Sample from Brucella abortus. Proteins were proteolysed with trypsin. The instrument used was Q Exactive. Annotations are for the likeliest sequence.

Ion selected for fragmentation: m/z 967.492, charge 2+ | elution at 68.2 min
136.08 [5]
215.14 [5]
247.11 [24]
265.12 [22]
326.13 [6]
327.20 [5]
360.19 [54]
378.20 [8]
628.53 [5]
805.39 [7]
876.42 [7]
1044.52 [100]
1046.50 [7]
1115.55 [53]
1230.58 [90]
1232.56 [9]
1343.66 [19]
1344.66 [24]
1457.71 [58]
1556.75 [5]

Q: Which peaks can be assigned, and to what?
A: y7+ (805.39), y8+ +A (876.42), y10+ +PA (1044.52), y11+ +A (1115.55), y12+ +D (1230.58), y13+ +I (1343.66), y14+ +N (1457.71), b2+ +YT (265.12), b3+ +L (378.20), b2-H2O+ (247.11), b3-H2O+ (360.19), int(TL) (215.14), int(LVN) (327.20), imm. Y (136.08), y13+ iso1 (1344.66)

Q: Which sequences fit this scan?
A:
- YTLVNIDAPAAAVAEMER, 0.99